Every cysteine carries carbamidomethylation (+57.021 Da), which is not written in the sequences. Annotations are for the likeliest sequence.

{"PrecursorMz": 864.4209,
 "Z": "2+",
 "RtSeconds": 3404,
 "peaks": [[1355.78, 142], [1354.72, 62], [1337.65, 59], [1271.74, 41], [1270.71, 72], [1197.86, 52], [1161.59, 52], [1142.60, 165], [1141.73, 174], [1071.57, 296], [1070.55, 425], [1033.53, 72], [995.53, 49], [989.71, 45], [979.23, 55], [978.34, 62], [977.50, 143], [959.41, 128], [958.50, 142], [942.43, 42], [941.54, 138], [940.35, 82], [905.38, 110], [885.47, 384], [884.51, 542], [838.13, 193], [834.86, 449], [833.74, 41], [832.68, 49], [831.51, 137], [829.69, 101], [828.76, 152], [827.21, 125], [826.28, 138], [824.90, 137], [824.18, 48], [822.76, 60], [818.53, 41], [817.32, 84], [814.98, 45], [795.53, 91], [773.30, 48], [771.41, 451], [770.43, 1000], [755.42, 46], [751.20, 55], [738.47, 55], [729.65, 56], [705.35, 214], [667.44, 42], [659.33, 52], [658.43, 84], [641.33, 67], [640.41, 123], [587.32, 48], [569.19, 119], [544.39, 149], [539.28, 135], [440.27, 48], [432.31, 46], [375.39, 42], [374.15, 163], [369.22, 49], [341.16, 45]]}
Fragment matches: b4-H2O = 369.22 | y3 = 374.15 | b5-H2O = 440.27 | y5 = 544.39 | b6-H2O = 569.19 | b6 = 587.32 | b7-H2O = 640.41 | b7 = 658.43 | y14-H2O++ = 755.42 | y7 = 770.43 | y7 isotope = 771.41 | y8 = 884.51 | y8 isotope = 885.47 | b9-NH3 = 941.54 | b9-NH3 isotope = 942.43 | b9 = 958.50 | y9 = 1070.55 | y9 isotope = 1071.57 | y10 = 1141.73 | y11 = 1270.71 | y11 isotope = 1271.74 | b13-NH3 = 1337.65 | b13 = 1354.72
Suggested sequence: SLDAAEAWNPEGIAQR (confidence 0.90)
Molecular formula: C74H114N22O26
Observed mass: 1726.827 Da
Order not fixed by the main ion series: S1-A5, P10-E11, G12-I13, A14-R16

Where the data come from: Proteolytic enzyme: trypsin. Expect fragment mass errors of up to 0.5 m/z.